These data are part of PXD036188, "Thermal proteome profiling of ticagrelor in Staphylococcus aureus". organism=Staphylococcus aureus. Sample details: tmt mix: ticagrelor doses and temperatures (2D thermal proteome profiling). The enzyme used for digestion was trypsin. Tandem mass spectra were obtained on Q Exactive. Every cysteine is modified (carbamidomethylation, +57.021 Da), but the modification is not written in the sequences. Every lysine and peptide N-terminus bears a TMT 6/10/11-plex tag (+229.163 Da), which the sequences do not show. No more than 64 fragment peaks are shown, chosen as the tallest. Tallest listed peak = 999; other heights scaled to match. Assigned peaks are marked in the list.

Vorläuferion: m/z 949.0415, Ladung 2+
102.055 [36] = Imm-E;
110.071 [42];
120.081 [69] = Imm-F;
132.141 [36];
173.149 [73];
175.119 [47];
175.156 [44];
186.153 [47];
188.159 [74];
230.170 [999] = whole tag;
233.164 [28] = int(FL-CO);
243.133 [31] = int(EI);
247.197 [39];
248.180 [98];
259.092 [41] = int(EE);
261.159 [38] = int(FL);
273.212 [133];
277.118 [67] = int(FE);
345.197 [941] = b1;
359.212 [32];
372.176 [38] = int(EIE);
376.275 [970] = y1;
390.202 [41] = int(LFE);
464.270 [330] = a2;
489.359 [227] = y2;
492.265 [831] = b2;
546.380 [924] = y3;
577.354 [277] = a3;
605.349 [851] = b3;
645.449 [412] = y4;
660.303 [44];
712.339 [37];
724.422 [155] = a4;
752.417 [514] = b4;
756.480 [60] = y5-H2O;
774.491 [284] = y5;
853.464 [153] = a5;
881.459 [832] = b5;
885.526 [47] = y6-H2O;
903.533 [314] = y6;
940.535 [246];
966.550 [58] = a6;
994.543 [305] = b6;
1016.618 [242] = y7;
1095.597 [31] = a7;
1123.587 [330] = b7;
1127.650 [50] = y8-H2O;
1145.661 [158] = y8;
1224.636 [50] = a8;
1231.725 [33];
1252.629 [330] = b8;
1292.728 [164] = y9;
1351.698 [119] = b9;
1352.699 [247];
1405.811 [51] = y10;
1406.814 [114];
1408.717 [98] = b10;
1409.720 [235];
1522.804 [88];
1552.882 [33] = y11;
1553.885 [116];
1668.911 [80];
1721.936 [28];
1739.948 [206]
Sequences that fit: {"DFLFEIEEVGIK": "99%"}
Molecular formula: C84[13C]8H143N15[15N]2O25
Calculated monoisotopic mass: 1896.0650 Da
Error: +1.8 ppm
Explained intensity: 84%
Backbone bonds with an ion: 11 of 11
Species: Staphylococcus aureus
Stretches of unproven order: none